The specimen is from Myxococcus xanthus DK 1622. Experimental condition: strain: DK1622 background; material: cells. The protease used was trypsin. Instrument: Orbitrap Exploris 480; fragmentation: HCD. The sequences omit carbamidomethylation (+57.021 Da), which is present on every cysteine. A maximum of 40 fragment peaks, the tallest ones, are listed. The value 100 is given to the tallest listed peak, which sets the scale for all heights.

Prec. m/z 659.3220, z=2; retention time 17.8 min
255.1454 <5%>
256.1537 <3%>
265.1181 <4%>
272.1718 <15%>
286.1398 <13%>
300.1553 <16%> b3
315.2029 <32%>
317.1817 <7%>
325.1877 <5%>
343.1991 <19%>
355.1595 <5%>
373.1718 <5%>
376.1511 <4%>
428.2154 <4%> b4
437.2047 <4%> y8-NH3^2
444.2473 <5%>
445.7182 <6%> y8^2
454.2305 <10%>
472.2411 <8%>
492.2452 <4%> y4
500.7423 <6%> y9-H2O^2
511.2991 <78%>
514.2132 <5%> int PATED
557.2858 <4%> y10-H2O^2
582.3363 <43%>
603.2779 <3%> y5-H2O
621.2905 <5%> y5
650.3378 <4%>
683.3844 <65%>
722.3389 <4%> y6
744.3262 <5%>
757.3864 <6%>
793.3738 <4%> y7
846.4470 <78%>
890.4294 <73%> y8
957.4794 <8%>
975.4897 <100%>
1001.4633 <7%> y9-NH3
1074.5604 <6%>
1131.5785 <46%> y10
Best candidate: GELQPATEDMVK
Confidence: very high, 99%
Modified residues: none
Elemental formula: C55H92N14O21S
Calculated monoisotopic mass: 1316.6282 Da
Mass error: +0.9 ppm
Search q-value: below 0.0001